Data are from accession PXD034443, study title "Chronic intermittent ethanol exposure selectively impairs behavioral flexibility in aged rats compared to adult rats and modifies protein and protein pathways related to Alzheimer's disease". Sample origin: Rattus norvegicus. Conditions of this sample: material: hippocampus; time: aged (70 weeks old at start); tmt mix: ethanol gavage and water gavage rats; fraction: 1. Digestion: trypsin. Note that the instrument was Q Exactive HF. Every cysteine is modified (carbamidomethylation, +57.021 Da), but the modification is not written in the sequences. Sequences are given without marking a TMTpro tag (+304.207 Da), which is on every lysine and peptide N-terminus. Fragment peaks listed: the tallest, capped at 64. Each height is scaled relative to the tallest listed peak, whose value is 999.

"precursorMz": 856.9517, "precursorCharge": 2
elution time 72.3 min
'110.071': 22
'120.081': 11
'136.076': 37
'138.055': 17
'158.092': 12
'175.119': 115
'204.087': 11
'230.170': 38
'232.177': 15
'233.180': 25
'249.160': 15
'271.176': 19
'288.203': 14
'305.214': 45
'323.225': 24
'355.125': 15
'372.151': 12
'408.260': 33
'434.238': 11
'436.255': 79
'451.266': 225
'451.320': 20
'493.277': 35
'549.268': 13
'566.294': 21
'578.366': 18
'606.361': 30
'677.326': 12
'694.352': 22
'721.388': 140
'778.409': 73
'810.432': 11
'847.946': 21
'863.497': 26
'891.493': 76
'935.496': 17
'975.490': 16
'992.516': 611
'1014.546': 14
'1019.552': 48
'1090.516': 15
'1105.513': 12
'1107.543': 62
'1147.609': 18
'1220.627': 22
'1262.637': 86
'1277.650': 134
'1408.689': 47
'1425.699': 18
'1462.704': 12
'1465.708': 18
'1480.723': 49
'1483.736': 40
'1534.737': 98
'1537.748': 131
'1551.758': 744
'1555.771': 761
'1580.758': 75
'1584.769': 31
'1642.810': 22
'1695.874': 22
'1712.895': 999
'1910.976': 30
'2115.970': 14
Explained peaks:
- 136.076: Imm-Y
- 158.092: y(1)-NH3
- 175.119: y(1)
- 271.176: y(2)-NH3
- 288.203: y(2)
- 305.214: whole tag
- 372.151: internal-QQD
- 408.260: a(1)
- 434.238: y(3)-NH3
- 436.255: b(1)
- 451.266: y(3)
- 493.277: b(2)
- 549.268: y(4)-NH3
- 566.294: y(4)
- 578.366: a(3)
- 606.361: b(3)
- 677.326: y(5)-NH3
- 694.352: y(5)
- 721.388: b(4)
- 778.409: b(5)
- 847.946: precursor-H2O²⁺
- 863.497: a(6)
- 891.493: b(6)
- 935.496: y(7)
- 975.490: y(8)-NH3
- 992.516: y(8)
- 1019.552: b(7)
- 1090.516: y(9)-NH3
- 1107.543: y(9)
- 1147.609: b(8)
- 1220.627: y(10)
- 1262.637: b(9)
- 1277.650: y(11)
- 1425.699: b(10)
- 1712.895: precursor
Hits: {"MGLDGLQQDYIR": "99%"}
Mods: only the fixed ones | Cleavages seen: 11 of 11 | Protein match: Calcium-transporting ATPase type 2C member 1 (Atp2c1, Q64566) | Protein positions: 437-448 | Protein's organism: Rattus norvegicus